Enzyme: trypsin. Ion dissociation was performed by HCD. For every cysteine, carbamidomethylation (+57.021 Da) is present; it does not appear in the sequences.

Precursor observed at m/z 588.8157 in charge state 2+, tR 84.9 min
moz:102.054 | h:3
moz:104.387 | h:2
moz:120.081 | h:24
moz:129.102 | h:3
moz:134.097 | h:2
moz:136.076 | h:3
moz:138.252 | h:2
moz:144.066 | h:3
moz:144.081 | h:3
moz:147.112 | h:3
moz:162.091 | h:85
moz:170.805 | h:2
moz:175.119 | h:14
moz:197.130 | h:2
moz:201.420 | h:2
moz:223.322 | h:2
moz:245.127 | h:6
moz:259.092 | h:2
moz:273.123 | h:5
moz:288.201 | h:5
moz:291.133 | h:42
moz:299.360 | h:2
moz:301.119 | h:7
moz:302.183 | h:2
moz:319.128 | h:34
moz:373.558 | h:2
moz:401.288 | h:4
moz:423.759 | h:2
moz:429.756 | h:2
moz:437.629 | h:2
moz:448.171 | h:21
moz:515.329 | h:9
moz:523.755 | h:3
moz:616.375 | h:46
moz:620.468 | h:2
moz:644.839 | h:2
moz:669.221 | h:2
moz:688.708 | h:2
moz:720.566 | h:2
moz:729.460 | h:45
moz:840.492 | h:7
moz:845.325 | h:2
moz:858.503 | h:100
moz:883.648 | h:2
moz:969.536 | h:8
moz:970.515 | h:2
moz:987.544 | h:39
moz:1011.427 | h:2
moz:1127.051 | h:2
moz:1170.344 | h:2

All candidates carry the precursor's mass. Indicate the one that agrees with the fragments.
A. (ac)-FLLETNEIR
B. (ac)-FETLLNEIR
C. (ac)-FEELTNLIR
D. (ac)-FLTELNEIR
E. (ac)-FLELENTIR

Option C.

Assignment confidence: 99%
Marked peaks:
858.503	y7
162.091	a1
616.375	y5
729.460	y6
291.133	a2
987.544	y8
319.128	b2
120.081	imm(F)
448.171	b3
175.119	y1
515.329	y4
969.536	y8-H2O
301.119	b2-H2O
840.492	y7-H2O
288.201	y2
401.288	y3
102.054	imm(E)
259.092	int EE
970.515	y8-NH3
429.756	y7^2